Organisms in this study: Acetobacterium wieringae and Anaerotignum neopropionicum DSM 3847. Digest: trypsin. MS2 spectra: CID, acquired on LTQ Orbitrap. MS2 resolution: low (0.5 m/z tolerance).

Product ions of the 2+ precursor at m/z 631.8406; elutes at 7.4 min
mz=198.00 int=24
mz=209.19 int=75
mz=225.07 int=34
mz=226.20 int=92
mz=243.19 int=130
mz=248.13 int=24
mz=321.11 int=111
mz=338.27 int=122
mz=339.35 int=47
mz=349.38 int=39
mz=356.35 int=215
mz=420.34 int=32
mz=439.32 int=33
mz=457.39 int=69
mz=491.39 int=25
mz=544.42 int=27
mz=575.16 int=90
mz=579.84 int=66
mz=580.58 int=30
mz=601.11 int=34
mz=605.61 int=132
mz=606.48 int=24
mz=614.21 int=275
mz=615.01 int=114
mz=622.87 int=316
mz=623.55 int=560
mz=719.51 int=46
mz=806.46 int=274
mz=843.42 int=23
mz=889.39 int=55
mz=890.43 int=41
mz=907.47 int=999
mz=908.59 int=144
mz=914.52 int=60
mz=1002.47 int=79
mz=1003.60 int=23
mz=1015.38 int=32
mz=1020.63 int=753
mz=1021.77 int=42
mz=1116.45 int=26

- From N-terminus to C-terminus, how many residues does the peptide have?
  Its length is 12 residues.

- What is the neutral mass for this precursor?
  The neutral mass is 1261.667 Da, from (m/z − 1.00728) × 2.

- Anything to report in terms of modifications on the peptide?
  No, none.

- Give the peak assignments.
  248.13 is y2 +TK; 349.38 is y3 +T; 420.34 is y4 +A; 491.39 is y5 +A; 605.61 is y6 +N; 719.51 is y7 +N; 806.46 is y8 +S; 907.47 is y9 +T; 1020.63 is y10 +L; 575.16 is y11++ +K; 243.19 is b2 +NK; 356.35 is b3 +L; 457.39 is b4 +T; 544.42 is b5 +S; 843.42 is b8 +NNA; 914.52 is b9 +A; 226.20 is b2-NH3; 338.27 is b3-H2O; 439.32 is b4-H2O; 622.87 is precursor-H2O++; 606.48 is y6 isotope; 908.59 is y9 isotope; 1021.77 is y10 isotope

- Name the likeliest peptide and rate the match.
  1) NKLTSNNAATTK, 99%

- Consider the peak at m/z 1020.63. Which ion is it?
  m/z 1020.63 = y10; the last 10 residues (LTSNNAATTK), charge 1+.

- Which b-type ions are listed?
  b2, b3, b4, b5, b8 and b9.

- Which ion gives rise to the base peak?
  The peak at m/z 907.47 is the ion y9, which here means the last 9 residues (TSNNAATTK), charge 1+.

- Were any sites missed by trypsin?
  1, on the C-terminal side of K2.